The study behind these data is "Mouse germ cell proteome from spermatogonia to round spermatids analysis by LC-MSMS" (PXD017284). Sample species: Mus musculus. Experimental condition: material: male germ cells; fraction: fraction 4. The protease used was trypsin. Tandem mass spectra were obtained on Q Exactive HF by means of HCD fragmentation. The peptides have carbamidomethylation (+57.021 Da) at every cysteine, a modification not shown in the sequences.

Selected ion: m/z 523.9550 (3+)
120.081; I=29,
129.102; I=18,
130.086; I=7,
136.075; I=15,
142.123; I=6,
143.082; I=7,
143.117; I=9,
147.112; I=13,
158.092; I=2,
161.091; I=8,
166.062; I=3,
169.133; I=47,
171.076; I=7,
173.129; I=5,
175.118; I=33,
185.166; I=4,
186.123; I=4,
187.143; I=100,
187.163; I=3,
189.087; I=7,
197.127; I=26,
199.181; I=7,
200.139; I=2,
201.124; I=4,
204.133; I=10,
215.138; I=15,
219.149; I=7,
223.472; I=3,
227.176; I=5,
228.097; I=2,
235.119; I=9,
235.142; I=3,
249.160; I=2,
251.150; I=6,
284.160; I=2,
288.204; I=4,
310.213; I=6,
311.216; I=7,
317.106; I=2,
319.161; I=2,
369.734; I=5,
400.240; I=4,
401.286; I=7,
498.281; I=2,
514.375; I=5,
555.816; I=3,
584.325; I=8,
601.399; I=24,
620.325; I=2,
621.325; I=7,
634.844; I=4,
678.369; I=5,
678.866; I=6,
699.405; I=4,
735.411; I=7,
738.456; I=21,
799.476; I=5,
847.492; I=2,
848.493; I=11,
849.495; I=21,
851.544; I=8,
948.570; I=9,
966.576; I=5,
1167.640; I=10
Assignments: 187.143 [a2]; 175.118 [y1]; 197.127 [b2-H2O]; 601.399 [y5]; 738.456 [y6]; 215.138 [b2]; 1167.640 [y11]; 948.570 [y8-H2O]; 161.091 [int ST-CO]; 851.544 [y7]; 584.325 [y11 2+]; 401.286 [y3]; 171.076 [int ST-H2O]; 199.181 [int IL-CO]; 189.087 [int ST]; 251.150 [int LH]; 678.866 [y13 2+ 13C]; 227.176 [int IL]; 173.129 [int LS-CO]; 966.576 [y8]; 514.375 [y4]; 369.734 [y6 2+]; 678.369 [y13 2+]; 201.124 [int LS]; 634.844 [y12 2+]; 288.204 [y2]; 555.816 [y10 2+]; 317.106 [int GGSD]; 158.092 [y1-NH3]; 284.160 [b3-H2O]
Match: TLSTGGSDLHSILIR
Conf.: 99%
Next best: none close
PTMs: none | Monoisotopic mass: 1568.8522 Da | Matched intensity: 55% | Cleavages seen: 12 of 14 | Protein match: WD repeat- and FYVE domain-containing protein 4 (Wdfy4, E9Q2M9) | Position in protein: 892-906 | Species: Mus musculus